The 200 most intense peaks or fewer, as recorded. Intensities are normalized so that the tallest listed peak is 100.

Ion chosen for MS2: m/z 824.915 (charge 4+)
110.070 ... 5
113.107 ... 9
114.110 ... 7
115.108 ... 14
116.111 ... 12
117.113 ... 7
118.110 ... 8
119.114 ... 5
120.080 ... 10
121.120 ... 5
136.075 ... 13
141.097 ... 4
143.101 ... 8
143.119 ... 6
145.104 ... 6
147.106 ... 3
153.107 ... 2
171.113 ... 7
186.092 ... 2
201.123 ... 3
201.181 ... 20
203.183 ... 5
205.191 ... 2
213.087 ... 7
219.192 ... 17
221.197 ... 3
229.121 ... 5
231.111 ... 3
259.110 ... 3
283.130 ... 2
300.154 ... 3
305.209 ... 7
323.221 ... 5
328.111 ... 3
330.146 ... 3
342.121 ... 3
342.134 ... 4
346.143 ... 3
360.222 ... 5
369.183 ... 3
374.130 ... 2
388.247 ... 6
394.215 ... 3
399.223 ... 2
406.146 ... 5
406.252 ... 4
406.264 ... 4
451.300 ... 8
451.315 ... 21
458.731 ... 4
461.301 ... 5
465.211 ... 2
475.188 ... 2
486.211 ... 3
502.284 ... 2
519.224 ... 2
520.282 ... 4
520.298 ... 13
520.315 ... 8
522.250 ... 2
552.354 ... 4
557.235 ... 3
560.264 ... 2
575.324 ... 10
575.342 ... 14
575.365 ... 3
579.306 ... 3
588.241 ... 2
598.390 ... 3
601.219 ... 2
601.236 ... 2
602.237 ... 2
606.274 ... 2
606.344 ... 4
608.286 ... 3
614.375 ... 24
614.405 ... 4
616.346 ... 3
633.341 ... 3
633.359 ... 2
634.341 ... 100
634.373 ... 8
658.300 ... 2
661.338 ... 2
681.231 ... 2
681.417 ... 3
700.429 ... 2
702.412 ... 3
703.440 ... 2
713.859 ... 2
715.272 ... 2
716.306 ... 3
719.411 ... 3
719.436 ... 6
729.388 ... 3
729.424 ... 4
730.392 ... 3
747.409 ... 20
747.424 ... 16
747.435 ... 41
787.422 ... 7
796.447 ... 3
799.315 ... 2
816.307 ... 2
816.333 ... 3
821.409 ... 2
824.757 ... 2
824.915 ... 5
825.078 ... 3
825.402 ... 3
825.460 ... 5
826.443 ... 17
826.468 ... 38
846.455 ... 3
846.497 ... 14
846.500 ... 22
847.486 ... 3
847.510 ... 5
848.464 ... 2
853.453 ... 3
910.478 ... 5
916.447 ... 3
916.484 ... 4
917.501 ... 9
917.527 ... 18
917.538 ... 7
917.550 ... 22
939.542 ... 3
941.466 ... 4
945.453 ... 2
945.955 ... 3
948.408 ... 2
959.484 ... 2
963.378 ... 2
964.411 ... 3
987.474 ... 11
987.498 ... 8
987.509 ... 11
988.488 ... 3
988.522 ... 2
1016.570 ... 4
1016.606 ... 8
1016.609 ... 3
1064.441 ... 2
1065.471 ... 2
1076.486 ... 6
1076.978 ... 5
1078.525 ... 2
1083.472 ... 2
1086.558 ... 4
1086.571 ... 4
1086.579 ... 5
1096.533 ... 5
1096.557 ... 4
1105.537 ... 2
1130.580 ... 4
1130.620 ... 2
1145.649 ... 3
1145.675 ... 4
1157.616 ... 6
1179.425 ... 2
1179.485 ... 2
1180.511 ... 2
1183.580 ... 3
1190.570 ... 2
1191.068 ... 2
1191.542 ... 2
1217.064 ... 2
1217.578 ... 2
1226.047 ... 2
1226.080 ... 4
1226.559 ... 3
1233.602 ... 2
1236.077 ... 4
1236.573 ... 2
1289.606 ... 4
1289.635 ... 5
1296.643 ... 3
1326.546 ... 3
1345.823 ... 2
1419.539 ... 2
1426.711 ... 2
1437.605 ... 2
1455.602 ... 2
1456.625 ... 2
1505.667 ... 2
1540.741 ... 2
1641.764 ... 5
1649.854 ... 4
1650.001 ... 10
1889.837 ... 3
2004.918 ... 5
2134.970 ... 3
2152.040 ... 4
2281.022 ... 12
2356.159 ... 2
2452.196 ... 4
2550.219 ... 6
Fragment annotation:
| m/z | ion |
|---|---|
| 110.070 | immonium H |
| 113.107 | tag reporter |
| 114.110 | tag reporter |
| 115.108 | tag reporter |
| 116.111 | tag reporter |
| 117.113 | tag reporter |
| 118.110 | tag reporter |
| 119.114 | tag reporter |
| 121.120 | tag reporter |
| 136.075 | immonium Y |
| 143.119 | int(VA-CO) |
| 171.113 | int(VA) |
| 213.087 | int(DP) |
| 300.154 | int(AVE) |
| 328.111 | int(DPD) |
| 399.223 | int(VAVE) |
| 406.264 | b1 |
| 451.315 | y1 |
| 486.211 | int(HGYQ) |
| 502.284 | b2-H2O |
| 520.298 | b2 |
| 606.344 | a3 |
| 608.286 | y7-NH3++ |
| 614.375 | y2 |
| 616.346 | b3-H2O |
| 634.341 | b3 |
| 713.859 | y9++ |
| 719.436 | a4 |
| 729.424 | b4-H2O |
| 730.392 | b4-NH3 |
| 747.435 | b4 |
| 821.409 | y11++ |
| 824.915 | precursor++++ |
| 846.500 | b5 |
| 847.510 | b5 isotope |
| 917.538 | b6 |
| 945.453 | y13++ |
| 945.955 | y13++ isotope |
| 1016.606 | b7 |
| 1076.486 | y15++ |
| 1105.537 | b17-H2O++ |
| 1145.649 | b8 |
| 1190.570 | y17++ |
| 1191.068 | y17++ isotope |
| 1217.064 | y18-H2O++ |
| 1226.080 | y18++ |
| 1236.077 | b19++ |
| 1236.573 | b19++ isotope |
| 1289.635 | y8 |
| 1426.711 | y9 |
| 1540.741 | y10 |
| 1641.764 | y11 |
| 2004.918 | y14 |
| 2134.970 | y15-NH3 |
| 2281.022 | y16 |
| 2356.159 | b18 |
| 2550.219 | y19 |
ID: [iTRAQ8plex]-TNNIVAVEFDTFTNHGYQDPDYK[iTRAQ8plex]
Confidence: 99%
Modifications: an iTRAQ 8-plex tag on the N-terminus and an iTRAQ 8-plex tag on K23
Elemental formula: C134[13C]14H218N36[15N]2O47
Explained intensity: 41%
Source protein: Legume lectin domain-containing protein (Ahy_B09g098661, A0A444XRU7)
Residues: 152-174
Precursor neutral mass: 3295.631 Da
Order not fixed by the main ion series: T11-F12, G16-Q18, P20-D21
Likely interfering peptide: [iTRAQ8plex]-GVNPDEAVAYGAAVQGSILSGEGGDETK[iTRAQ8plex]/4 at m/z 825.67, with b2 461.301, b3 575.342, b5 787.422, y5 853.453, y6 910.478, b7 987.509, b8 1086.571, b9 1157.616, y9 1183.580

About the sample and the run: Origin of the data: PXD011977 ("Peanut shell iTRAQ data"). Taxon: Arachis hypogaea. Recorded for this sample: run type: fraction series; material: shell; extract: high-pH reversed-phase peptide fraction; itraq channels: mixed treatment conditions. Digestion: trypsin. Data acquired on TripleTOF 5600.